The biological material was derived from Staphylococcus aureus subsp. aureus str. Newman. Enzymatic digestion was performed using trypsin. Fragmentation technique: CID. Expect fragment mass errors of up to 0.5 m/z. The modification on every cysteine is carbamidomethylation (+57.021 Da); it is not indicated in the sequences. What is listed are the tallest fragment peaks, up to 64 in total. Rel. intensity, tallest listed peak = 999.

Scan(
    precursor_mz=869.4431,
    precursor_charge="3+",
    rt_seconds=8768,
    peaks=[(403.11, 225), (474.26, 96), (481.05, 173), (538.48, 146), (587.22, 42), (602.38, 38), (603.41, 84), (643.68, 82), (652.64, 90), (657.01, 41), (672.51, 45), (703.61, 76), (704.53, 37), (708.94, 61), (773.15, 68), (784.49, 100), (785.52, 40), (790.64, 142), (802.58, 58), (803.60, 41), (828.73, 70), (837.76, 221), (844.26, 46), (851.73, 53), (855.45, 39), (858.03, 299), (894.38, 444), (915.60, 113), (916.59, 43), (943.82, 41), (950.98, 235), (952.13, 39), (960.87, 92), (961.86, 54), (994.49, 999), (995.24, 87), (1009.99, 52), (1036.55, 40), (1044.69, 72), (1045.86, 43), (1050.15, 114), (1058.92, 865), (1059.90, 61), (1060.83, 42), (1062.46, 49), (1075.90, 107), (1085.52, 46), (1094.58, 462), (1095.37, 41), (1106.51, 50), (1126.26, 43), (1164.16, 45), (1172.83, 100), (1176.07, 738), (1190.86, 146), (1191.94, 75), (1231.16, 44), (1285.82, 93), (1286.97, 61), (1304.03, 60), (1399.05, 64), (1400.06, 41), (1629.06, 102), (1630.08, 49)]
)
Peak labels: 994.49: y18++, 1058.92: y19++, 1176.07: y21++, 894.38: y16++, 950.98: y17++, 837.76: y15++, 481.05: y9++, 538.48: y10++, 1190.86: y11 or b10, 790.64: y7, 915.60: b8-H2O, 1075.90: y10, 1629.06: b14-H2O, 784.49: y21+++, 1172.83: b10-H2O or y11-H2O, 1285.82: b11-H2O or y12-H2O, 960.87: y9, 652.64: y12++ or b11++, 603.41: b5-NH3, 643.68: b11-H2O++ or y12-H2O++, 703.61: y6, 1044.69: b9-H2O, 828.73: y15-H2O++, 773.15: y14++, 802.58: b7-H2O, 961.86: y9 13C, 1630.08: b14-H2O 13C, 704.53: y6 13C
Ranked matches:
#1 QQYAESLLEQLIDDGLSGEELKK - confident, 99%
Modifications: none
Mass error: -1.8 ppm
Explained intensity: 67%
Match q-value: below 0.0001
Residues whose order the peaks leave open: Y3-A4, Q10-D13, G15-L16, G18-K23